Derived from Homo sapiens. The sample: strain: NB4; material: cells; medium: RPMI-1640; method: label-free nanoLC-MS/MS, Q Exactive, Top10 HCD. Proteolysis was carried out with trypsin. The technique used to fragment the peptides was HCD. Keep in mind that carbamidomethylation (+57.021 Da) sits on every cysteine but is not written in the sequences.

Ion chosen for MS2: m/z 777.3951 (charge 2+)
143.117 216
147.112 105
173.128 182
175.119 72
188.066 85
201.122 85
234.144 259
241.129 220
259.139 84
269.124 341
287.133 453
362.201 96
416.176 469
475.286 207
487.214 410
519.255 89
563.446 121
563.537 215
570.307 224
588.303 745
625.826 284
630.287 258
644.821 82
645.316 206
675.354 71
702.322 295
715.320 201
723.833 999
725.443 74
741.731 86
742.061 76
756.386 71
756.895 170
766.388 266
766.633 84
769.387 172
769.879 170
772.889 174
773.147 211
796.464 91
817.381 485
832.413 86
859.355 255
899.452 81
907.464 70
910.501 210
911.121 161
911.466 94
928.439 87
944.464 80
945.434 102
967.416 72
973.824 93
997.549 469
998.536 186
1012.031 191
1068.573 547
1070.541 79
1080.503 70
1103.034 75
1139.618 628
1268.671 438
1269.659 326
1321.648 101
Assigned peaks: y1+ = 147.112 | y2+ = 234.144 | y3+ = 362.201 | y4+ = 475.286 | y11++ = 570.307 | y12-H2O++ = 625.826 | y13-H2O++ = 675.354 | y6+ = 725.443 | y7+ = 796.464 | y8+ = 910.501 | y9+ = 997.549 | y10+ = 1068.573 | y11+ = 1139.618 | y12+ = 1268.671
Best match: (ac)-GSVEAASNAHLLQSK, strong, 90%
Formula: C65H108N20O24; Calculated monoisotopic mass: 1552.7845 Da; Mass error: -5.7 ppm; Cleavages seen: 11 of 14; Taxon: Homo sapiens; Residues the ladder does not order: G1-V3, H10-L11